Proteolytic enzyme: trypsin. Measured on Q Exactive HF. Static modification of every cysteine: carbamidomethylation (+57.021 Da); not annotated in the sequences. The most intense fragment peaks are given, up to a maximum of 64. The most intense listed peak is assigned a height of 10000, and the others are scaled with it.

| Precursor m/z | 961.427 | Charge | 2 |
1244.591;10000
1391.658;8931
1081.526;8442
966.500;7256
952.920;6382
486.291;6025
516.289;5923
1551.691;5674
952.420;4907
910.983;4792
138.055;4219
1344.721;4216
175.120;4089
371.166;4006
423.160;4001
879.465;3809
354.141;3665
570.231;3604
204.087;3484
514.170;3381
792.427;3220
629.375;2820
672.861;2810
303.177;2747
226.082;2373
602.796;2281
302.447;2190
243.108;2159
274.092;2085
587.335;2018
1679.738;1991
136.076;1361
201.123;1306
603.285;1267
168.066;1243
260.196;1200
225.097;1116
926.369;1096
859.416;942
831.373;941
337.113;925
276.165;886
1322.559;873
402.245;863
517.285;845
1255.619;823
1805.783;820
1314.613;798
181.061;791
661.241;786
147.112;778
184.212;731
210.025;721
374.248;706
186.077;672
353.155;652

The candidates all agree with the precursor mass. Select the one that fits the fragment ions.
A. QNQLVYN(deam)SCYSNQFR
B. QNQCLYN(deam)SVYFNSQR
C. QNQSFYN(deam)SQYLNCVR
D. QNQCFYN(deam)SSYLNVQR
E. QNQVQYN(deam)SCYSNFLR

QNQCFYN(deam)SSYLNVQR, option D.

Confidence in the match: 0.99
Fragment annotation:
* 175.120 = y1 +R
* 303.177 = y2 +Q
* 402.245 = y3 +V
* 516.289 = y4 +N
* 629.375 = y5 +L
* 792.427 = y6 +Y
* 879.465 = y7 +S
* 966.500 = y8 +S
* 1081.526 = y9 +N(deam)
* 1244.591 = y10 +Y
* 1391.658 = y11 +F
* 1551.691 = y12 +C
* 1679.738 = y13 +Q
* 243.108 = b2 +QN
* 371.166 = b3 +Q
* 831.373 = y13-H2O++
* 225.097 = b2-H2O
* 226.082 = b2-NH3
* 353.155 = b3-H2O
* 354.141 = b3-NH3
* 514.170 = b4-NH3
* 661.241 = b5-NH3
* 952.420 = parent-H2O++
* 952.920 = parent-NH3++
* 136.076 = immonium Y